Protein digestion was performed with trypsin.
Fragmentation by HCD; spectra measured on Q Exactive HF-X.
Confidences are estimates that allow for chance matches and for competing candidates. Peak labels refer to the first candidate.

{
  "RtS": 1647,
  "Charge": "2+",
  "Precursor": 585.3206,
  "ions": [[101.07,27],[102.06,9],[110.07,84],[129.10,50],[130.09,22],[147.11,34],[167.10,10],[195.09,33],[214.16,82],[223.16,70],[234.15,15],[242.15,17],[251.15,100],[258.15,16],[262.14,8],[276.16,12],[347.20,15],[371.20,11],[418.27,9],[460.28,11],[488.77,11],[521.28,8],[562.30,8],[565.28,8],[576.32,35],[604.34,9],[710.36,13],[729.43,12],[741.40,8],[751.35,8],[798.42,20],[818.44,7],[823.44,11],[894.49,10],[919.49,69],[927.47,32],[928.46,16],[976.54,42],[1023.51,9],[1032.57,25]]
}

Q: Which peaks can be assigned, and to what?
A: 147.11 y(1) +K | 276.16 y(2) +E | 347.20 y(3) +A | 460.28 y(4) +L | 818.44 y(7) +QTE | 919.49 y(8) +T | 1032.57 y(9) +L | 251.15 b(2) +HL | 710.36 b(6) | 823.44 b(7) +L | 129.10 y(1)-H2O | 130.09 y(1)-NH3 | 258.15 y(2)-H2O | 223.16 a(2) | 576.32 parent-H2O^2+ | 101.07 imm Q | 102.06 imm E | 110.07 imm H

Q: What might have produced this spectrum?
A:
1) HLTQTELAEK (confidence 99%)

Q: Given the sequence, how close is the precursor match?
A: The error is +15.2 ppm, given a calculated m/z of 585.3117.

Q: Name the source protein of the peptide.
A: Predicted transcriptional regulator (BTBSAS_20280, A0A1D2KE12, Brochothrix thermosphacta), residues 16 to 25.

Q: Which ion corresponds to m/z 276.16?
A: m/z 276.16 is due to y(2), that is, the last 2 residues (EK), charge 1+.